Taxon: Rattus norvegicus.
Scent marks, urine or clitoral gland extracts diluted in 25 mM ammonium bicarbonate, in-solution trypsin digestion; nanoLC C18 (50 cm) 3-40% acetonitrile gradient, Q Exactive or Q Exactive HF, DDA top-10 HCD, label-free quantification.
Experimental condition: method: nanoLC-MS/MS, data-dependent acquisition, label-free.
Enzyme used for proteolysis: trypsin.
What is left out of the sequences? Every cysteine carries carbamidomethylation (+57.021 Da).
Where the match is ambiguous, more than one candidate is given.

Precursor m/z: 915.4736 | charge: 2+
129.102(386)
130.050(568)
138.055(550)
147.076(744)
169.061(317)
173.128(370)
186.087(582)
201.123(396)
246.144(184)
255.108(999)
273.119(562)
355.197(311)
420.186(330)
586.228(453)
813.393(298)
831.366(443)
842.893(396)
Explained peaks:
147.08,y1 +Q
246.14,y2 +V
831.37,y7
186.09,b2 +GQ
273.12,b3 +S
130.05,y1-NH3
169.06,b2-NH3
255.11,b3-H2O
173.13,int. SI-CO
201.12,int. SI
586.23,int. PCAQE
Likeliest peptide: GQSISITAIKPCAQEVQ [0.90]
Molecular formula: C77H132N22O27S | Theoretical neutral mass: 1828.9353 Da | Error: -1.4 ppm | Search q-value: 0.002 | Taxon: Rattus norvegicus | Neutral mass: 1828.933 Da